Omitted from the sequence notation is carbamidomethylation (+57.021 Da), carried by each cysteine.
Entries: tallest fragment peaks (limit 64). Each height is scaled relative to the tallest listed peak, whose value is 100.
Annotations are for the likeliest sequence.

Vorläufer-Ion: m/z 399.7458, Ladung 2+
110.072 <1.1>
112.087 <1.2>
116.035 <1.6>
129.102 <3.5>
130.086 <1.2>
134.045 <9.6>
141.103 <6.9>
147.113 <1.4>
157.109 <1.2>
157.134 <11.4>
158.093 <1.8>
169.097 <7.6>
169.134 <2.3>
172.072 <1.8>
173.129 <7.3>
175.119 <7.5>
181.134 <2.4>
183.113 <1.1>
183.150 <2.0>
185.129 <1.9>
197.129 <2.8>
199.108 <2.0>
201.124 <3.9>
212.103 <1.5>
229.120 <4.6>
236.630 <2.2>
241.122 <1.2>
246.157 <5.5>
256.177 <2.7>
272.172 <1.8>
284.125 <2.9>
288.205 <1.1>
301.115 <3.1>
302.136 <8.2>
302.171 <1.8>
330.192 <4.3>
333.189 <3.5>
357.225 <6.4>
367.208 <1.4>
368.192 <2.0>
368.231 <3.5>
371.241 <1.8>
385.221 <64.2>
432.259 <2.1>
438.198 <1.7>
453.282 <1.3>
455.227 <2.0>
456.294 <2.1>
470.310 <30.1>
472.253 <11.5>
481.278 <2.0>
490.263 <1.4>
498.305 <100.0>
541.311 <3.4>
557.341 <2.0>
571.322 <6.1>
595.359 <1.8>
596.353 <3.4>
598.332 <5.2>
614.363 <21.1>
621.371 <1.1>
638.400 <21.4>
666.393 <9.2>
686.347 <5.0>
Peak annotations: {"112.087": "imm(R-NH3)", "157.109": "y1-H2O", "157.134": "a2", "158.093": "y1-NH3", "175.119": "y1", "185.129": "b2", "288.205": "y2", "368.231": "y3-NH3", "456.294": "y4", "557.341": "y5", "596.353": "y6-H2O", "614.363": "y6"}
Call: ALGTAPIR
Probability correct: 90%
Mods: none
Molecular formula: C35H63N11O10
Monoisotopic mass: 797.4759 Da
Mass error: +1.4 ppm
Matched intensity: 13%
Bond coverage: 5 of 7
Taxon: Mycobacterium tuberculosis
Precursor neutral mass: 797.477 Da
Order taken from the database: A1-L2, A5-P6
Another precursor seems to contribute: RVEIPAD, charge 2, m/z 400.22; its peaks: y1 134.045, b2 256.177, y3 302.136, b3 385.221, b4 498.305, b5 595.359, b6 666.393

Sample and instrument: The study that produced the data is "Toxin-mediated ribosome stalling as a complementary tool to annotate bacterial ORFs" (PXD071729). In terms of species, the sample is from Mycobacterium tuberculosis H37Rv. The proteins were cleaved with trypsin. Acquired on Orbitrap Eclipse.